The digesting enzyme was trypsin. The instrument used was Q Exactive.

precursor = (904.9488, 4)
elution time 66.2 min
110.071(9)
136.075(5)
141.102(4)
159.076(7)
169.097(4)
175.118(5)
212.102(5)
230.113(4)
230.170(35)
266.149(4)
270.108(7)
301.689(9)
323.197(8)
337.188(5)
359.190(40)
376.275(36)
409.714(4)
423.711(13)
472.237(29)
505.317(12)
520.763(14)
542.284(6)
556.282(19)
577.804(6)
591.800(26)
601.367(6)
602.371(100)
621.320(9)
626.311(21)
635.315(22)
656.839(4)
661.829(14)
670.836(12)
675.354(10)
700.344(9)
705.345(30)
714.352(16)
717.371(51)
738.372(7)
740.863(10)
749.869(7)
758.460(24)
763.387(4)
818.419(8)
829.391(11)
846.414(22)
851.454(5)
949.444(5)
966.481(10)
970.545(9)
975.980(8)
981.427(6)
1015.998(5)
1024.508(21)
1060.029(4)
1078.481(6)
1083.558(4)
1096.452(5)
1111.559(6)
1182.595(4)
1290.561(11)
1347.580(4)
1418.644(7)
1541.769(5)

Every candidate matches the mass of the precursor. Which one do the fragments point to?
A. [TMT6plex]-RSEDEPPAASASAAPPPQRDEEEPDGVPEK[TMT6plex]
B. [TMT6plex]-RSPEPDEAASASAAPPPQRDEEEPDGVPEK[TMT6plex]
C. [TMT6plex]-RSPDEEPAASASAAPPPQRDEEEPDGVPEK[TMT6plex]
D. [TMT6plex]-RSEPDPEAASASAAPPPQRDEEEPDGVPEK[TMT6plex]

Answer A: [TMT6plex]-RSEDEPPAASASAAPPPQRDEEEPDGVPEK[TMT6plex]. Ion matches (b and y): 23 for A, 18 for B, 19 for C and 18 for D.

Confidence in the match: almost certain
Peak assignments:
y3	602.37
b4	717.37
b4^2+	359.19
y1	376.28
cleaved tag	230.17
b12-H2O^2+	705.35
b6^2+	472.24
b9^2+	591.80
y5	758.46
b5	846.41
b10^2+	635.32
b10-H2O^2+	626.31
y16^2+	1024.51
b8^2+	556.28
b12^2+	714.35
b7^2+	520.76
b11-H2O^2+	661.83
b5^2+	423.71
b11^2+	670.84
y2	505.32
b5-NH3	829.39
b13-H2O^2+	740.86
y7	970.55
b4-NH3	700.34
y3^2+	301.69
y15^2+	975.98
a5	818.42
int PDG	270.11
b13^2+	749.87
int AS	159.08
b8	1111.56
y16-NH3^2+	1016.00
int PPAA	337.19
int AAS-H2O	212.10
int PA	169.10
a8	1083.56
int AAS	230.11
int PPA	266.15
b9	1182.60
y17^2+	1060.03
int PA-CO	141.10